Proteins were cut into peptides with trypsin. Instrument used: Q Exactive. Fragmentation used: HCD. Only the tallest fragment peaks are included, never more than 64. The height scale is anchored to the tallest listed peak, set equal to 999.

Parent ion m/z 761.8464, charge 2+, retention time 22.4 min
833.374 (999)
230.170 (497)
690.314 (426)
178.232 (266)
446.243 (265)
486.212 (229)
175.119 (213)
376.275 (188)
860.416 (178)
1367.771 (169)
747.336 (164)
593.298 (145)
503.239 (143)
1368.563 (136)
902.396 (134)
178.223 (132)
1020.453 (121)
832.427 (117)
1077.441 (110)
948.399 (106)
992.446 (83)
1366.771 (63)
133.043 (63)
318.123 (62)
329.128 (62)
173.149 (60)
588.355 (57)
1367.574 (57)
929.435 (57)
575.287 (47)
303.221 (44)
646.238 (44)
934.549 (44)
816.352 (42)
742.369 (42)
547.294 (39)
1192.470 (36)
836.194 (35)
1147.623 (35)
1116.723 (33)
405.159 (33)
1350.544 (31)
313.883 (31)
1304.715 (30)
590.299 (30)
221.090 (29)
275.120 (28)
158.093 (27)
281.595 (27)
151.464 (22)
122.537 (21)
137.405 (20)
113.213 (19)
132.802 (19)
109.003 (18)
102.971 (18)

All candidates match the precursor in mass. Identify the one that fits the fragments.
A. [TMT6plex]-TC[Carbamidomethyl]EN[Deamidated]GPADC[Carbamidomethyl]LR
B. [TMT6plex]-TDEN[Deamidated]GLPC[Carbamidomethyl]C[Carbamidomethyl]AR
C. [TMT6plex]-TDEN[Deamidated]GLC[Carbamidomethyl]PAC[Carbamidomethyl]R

The answer is [TMT6plex]-TDEN[Deamidated]GLC[Carbamidomethyl]PAC[Carbamidomethyl]R, option C.

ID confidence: very high
Interpreted peaks:
C(cam) immonium 133.043
y1-NH3+ 158.093
y1+ 175.119
cleaved tag 230.170
a1+ 303.221
y2-NH3+ 318.123
internal C[Carbamidomethyl]PA 329.128
b2+ 446.243
y4-NH3+ 486.212
y4+ 503.239
a3+ 547.294
b3+ 575.287
y5-NH3+ 646.238
b4+ 690.314
b5+ 747.336
y7-NH3+ 816.352
a6+ 832.427
y7+ 833.374
b6+ 860.416
y8+ 948.399
b7+ 1020.453
y9+ 1077.441
y10+ 1192.470